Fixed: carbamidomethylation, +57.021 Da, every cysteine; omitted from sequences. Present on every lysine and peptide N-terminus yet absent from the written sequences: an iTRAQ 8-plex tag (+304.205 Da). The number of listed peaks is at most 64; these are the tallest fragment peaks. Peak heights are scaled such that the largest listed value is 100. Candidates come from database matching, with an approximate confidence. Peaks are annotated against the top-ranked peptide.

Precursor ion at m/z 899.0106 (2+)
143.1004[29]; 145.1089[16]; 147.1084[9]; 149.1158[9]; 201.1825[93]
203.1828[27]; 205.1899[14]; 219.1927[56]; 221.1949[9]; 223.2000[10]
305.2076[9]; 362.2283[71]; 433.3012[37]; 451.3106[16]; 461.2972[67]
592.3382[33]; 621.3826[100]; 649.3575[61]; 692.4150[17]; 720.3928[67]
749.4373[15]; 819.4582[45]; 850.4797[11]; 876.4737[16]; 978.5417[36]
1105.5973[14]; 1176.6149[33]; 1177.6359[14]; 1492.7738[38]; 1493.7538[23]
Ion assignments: y1 +K (451.31) | y3 +P(ox)G (621.38) | y4 +A (692.42) | y5 +G (749.44) | y6 +T (850.48) | y8 +GA (978.54) | b1 +G (362.23) | b2 +V (461.30) | b3 +M (592.34) | b4 +G (649.36) | b5 +A (720.39) | b6 +V (819.46) | b7 +G (876.47) | b10 +ATG (1105.60) | b11 +A (1176.61) | a2 (433.30) | whole tag (305.21)
Best candidate: GVMGAVGATGAP(ox)GK (likely)

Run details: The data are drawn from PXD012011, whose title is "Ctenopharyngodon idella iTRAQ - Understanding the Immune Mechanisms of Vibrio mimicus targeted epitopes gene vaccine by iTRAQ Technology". Sample source (organism): Ctenopharyngodon idella. The enzyme used for digestion was trypsin. The mass spectrometer used for acquisition was Q Exactive.